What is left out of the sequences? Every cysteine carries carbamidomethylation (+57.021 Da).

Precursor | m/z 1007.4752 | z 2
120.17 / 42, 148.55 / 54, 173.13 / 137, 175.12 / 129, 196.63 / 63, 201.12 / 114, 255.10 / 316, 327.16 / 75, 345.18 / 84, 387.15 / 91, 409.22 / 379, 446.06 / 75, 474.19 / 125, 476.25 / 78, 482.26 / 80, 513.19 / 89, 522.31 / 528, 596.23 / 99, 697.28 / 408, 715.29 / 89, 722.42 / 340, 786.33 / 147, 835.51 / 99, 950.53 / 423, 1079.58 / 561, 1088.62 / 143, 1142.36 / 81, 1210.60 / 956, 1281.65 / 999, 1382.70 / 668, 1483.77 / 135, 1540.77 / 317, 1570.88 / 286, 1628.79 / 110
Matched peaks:
ion	m/z
y1 +R	175.12
y3 +SF	409.22
y4 +L	522.31
y6 +TV	722.42
y7 +L	835.51
y8 +D	950.53
y9 +E	1079.58
y10 +M	1210.60
y11 +A	1281.65
y12 +T	1382.70
y14 +GT	1540.77
b3 +(ac)-TEN	387.15
b4 +S	474.19
b2-H2O	255.10
b5-H2O	513.19
b7-H2O	715.29
b8-H2O	786.33
int TV-CO	173.13
int TV	201.12
Shortlist: {"(ac)-TENSGTTAMEDLTVLSFR": "near certain"}
Calculated monoisotopic mass: 2012.9361 Da
Protein's organism: Trichoplusia ni
Neutral mass: 2012.936 Da

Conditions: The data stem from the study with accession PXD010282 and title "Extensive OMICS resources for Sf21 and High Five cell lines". Species listed for the study: Spodoptera frugiperda and Trichoplusia ni. Recorded for this sample: strain: High Five; material: cells; extract: tryptic peptides, high pH reversed-phase prefractionated; method: MaxQuant Andromeda peak list, HCD FTMS. The proteins underwent trypsin digestion. Multiply charged fragments may be listed at their singly charged m/z, since the data were charge-deconvoluted.